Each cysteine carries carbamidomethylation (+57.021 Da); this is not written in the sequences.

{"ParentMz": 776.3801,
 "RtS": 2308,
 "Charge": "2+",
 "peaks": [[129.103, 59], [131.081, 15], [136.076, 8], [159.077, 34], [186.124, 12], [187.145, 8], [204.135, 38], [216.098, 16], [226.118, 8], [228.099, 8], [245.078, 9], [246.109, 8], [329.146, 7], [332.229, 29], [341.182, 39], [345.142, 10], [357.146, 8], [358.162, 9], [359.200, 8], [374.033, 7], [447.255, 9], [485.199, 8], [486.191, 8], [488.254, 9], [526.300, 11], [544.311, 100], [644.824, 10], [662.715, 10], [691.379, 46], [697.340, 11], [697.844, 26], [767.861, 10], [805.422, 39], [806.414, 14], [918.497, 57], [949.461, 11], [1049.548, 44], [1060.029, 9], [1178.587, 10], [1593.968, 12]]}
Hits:
  SASQQ[Deamidated]MLNFPDKGK, good, 90%
  SASQ[Deamidated]QMLNFPDKGK, speculative, 10%
These differ only in where the modification sits.
Modifications: deamidation on Q5 | Monoisotopic mass: 1550.7399 Da | Share of listed intensity explained: 81% | Cleavages seen: 11 of 13 | Source protein: SWI/SNF complex subunit SMARCC2 (SMARCC2, Q8TAQ2) | Residues: 553-566 | Protein's organism: Homo sapiens | Residues the ladder does not order: S1-A2, G13-K14
Ions assigned, taking the likeliest candidate: 204.135 (y2) | 332.229 (y3) | 447.255 (y4) | 544.311 (y5) | 691.379 (y6) | 805.422 (y7) | 918.497 (y8) | 1049.548 (y9) | 1178.587 (y10) | 697.340 (y12 2+) | 159.077 (b2) | 246.109 (b3) | 129.103 (y1-H2O) | 186.124 (y2-H2O) | 526.300 (y5-H2O) | 644.824 (y11-H2O 2+) | 228.099 (b3-H2O) | 357.146 (b4-NH3) | 485.199 (b5-H2O) | 131.081 (a2) | 767.861 (precursor-NH3 2+) | 216.098 (internal SQ) | 341.182 (internal PDK) | 345.142 (internal SQQ[Deamidated]) | 488.254 (internal FPDK)

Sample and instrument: This one is from Homo sapiens. Frag. method: HCD.